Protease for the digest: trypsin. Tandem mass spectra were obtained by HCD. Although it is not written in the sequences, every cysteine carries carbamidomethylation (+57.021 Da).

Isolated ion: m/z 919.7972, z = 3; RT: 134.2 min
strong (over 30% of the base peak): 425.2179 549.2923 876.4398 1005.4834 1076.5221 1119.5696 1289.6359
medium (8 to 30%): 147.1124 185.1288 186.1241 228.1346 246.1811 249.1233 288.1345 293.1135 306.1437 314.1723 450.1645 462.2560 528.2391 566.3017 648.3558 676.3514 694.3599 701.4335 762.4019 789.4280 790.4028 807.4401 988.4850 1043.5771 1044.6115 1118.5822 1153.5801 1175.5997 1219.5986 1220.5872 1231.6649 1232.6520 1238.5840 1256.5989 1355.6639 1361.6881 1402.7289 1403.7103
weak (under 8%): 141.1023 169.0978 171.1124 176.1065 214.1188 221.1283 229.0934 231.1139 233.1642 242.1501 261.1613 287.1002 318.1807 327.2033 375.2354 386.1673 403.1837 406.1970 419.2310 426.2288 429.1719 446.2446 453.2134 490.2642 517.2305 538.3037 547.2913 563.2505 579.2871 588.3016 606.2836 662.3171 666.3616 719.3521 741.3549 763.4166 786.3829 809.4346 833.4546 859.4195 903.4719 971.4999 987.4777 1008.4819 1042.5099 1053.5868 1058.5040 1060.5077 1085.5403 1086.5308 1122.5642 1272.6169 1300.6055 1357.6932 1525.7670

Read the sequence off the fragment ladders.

The precursor, m/z 919.7972 with charge state 3+, has neutral mass 2756.370 Da.

y ions: C-terminus first, starting mass water plus a proton (19.018):
y1 147.1124: +128.0946 = K
y2 246.1811: +99.0687 = V
y4 462.2560: +216.0749 = a gap that fits D + T, or E + S (order open)
y5 549.2923: +87.0363 = S
y6 648.3558: +99.0635 = V
y7 762.4019: +114.0461 = N
y8 876.4398: +114.0379 = N
y9 1005.4834: +129.0436 = E
y10 1076.5221: +71.0387 = A
y11 1175.5997: +99.0776 = V
y12 1289.6359: +114.0362 = N
y13 1402.7289: +113.0930 = L/I
Gap from the last y ion to MH+: 1354.65 = residues left unassigned

b series, read from the N-terminus, starting from a proton (1.007):
b2 249.1233: +248.1160 = a gap that fits F + T (order open)
b3 306.1437: +57.0204 = G
b4 453.2134: +147.0697 = F
b5 566.3017: +113.0883 = L/I
b? 694.3599: +128.0582 = a gap that fits Q, or A + G (order open)
b? 807.4401: +113.0802 = L/I
b? 1085.5403: +278.1002 = a gap that fits D + Y, or F + M (order open)
b? 1256.5989: +171.0586 = a gap that fits G + N (order open)
b? 1355.6639: +99.0650 = V

Combined: <248.1160>GFL<128.0582>L<278.1002><171.0586>VLNVAENNVS<216.0749>VK. These steps give only the mass of each gap. Read L as L or I.

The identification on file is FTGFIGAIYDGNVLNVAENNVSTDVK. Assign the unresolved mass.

248.1160 = FT (calculated 248.116)
128.0582 = GA (calculated 128.059)
278.1002 = YD (calculated 278.090)
171.0586 = GN (calculated 171.064)
216.0749 = TD (calculated 216.075)
The whole peptide comes to 2756.366 Da, against 2756.370 measured.

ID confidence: 99%
Peak labels: y1 at 147.11, internal IG at 171.11, internal AI at 185.13, internal NV-CO at 186.12, internal NV at 214.12, a2 at 221.13, internal LN at 228.13, internal NN at 229.09, b2-H2O at 231.11, internal FI-CO at 233.16, internal IGA at 242.15, y2 at 246.18, b2 at 249.12, internal FI at 261.16, internal DGN at 287.10, b3-H2O at 288.13, b3 at 306.14, internal GFI at 318.18, internal NVL at 327.20, internal DGNV at 386.17, internal VSTD at 403.18, internal TGFI at 419.23, a4 at 425.22, internal AENN at 429.17, internal YDGN at 450.16, b4 at 453.21, y4 at 462.26, a5 at 538.30, y5 at 549.29, b5 at 566.30, y11-H2O²⁺ at 579.29, y11²⁺ at 588.30, y6 at 648.36, a7 at 666.36, b7-H2O at 676.35, b7 at 694.36, y7 at 762.40, b8-H2O at 789.43, b8 at 807.44, y8-NH3 at 859.42, y8 at 876.44, y9-H2O at 987.48, y9 at 1005.48, y10-H2O at 1058.50, y10 at 1076.52, b10 at 1085.54, y11 at 1175.60, b12-H2O at 1238.58, b12 at 1256.60, y12-NH3 at 1272.62, y12 at 1289.64, b13 at 1355.66, y13 at 1402.73